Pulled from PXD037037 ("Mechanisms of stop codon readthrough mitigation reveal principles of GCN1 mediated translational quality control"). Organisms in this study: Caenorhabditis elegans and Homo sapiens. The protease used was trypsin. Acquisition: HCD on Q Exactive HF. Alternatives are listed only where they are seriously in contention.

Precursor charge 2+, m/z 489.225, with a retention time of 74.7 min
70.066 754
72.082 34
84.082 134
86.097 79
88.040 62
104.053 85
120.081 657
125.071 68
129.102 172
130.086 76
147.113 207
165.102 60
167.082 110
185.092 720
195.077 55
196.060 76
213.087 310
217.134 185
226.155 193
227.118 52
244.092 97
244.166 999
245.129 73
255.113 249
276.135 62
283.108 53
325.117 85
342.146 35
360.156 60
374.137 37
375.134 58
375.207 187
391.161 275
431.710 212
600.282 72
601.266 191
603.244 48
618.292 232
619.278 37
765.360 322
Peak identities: 70.066 P immonium | 84.082 K-NH3 immonium | 88.040 a1 | 104.053 M immonium | 120.081 F immonium | 129.102 y1-H2O | 130.086 y1-NH3 | 147.113 y1 | 185.092 a2 | 195.077 b2-H2O | 213.087 b2 | 217.134 internal PF-CO | 226.155 y2-H2O | 244.092 internal QD | 244.166 y2 | 245.129 internal PF | 276.135 internal FQ | 342.146 b3-H2O | 360.156 b3 | 375.134 internal QDM | 375.207 y3 | 391.161 internal FQD | 431.710 y7^2 | 600.282 y5-H2O | 601.266 y5-NH3 | 603.244 b5 | 618.292 y5 | 765.360 y6
Plausible peptides:
#1 DPFQDMPK: high, 99%
Elemental formula: C43H64N10O14S; Theoretical neutral mass: 976.4324 Da; Matched intensity: 87%; Backbone bonds with an ion: 6 of 7; Protein: Probable elongation factor 1-gamma (eef-1G, P54412); Residues: 241-248; Species: Caenorhabditis elegans